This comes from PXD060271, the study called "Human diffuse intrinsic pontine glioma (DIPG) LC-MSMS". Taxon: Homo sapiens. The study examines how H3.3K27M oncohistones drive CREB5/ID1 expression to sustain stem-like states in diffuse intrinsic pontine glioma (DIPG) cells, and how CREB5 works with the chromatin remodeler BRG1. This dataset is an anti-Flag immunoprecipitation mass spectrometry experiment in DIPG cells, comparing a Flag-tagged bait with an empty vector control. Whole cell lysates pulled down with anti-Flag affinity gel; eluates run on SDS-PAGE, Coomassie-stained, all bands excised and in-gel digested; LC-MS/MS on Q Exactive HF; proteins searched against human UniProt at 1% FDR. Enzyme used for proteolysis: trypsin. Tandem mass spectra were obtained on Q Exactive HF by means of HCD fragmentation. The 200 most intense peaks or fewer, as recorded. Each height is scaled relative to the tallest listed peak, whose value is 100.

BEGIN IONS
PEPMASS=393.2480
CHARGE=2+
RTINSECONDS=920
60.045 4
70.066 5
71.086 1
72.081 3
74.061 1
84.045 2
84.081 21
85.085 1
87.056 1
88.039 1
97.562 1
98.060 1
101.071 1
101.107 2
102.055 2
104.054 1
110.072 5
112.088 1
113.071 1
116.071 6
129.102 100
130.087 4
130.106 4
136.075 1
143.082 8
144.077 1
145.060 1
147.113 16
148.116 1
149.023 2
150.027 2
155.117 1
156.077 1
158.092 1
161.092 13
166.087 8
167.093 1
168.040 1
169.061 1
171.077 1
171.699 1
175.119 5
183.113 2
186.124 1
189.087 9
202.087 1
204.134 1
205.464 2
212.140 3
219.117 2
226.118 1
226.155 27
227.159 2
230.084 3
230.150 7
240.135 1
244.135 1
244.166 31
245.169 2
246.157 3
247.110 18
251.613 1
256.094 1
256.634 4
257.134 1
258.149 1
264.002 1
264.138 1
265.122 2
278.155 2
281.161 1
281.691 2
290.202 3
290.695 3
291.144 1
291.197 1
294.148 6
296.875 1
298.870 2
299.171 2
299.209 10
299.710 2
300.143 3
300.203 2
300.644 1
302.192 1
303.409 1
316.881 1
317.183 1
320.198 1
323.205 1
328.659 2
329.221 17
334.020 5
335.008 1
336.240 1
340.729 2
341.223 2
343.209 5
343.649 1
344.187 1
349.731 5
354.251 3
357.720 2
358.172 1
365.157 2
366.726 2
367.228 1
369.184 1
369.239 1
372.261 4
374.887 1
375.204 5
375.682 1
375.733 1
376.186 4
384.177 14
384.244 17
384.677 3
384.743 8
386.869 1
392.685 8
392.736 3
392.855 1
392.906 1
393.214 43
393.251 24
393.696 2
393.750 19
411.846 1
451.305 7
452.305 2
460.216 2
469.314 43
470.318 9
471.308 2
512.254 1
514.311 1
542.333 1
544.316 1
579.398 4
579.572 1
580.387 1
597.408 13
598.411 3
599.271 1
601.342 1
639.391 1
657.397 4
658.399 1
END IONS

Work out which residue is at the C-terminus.
K, lysine.

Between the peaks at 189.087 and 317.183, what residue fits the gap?
Gap: 128.096 | Match: lysine (K) | Residue mass: 128.095

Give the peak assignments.
60.045 is a1, 70.066 is Imm-P, 74.061 is Imm-T, 84.081 is Imm-K-NH3, 85.085 is Imm-K-NH3 isotope, 101.107 is Imm-K, 129.102 is y1-H2O, 130.087 is y1-NH3, 130.106 is y1-H2O isotope, 147.113 is y1, 148.116 is y1 isotope, 161.092 is a2, 171.077 is b2-H2O, 189.087 is b2, 226.155 is y2-H2O, 227.159 is y2-H2O isotope, 244.166 is y2, 245.169 is y2 isotope, 290.695 is y5-NH3++, 291.197 is y5-NH3++ isotope, 299.171 is b3-H2O, 299.209 is y5++, 299.710 is y5++ isotope, 317.183 is b3, 320.198 is b6++, 340.729 is y6-H2O++, 341.223 is y6-NH3++, 349.731 is y6++, 354.251 is y3-H2O, 372.261 is y3, 384.244 is precursor-H2O++, 384.743 is precursor-H2O++ isotope, 393.251 is precursor++, 393.750 is precursor++ isotope, 451.305 is y4-H2O, 452.305 is y4-H2O isotope, 469.314 is y4, 470.318 is y4 isotope, 542.333 is b5, 580.387 is y5-NH3, 597.408 is y5, 598.411 is y5 isotope, 639.391 is b6

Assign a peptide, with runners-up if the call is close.
STKPKPK
Confidence in the match: 99%
Next best: n/a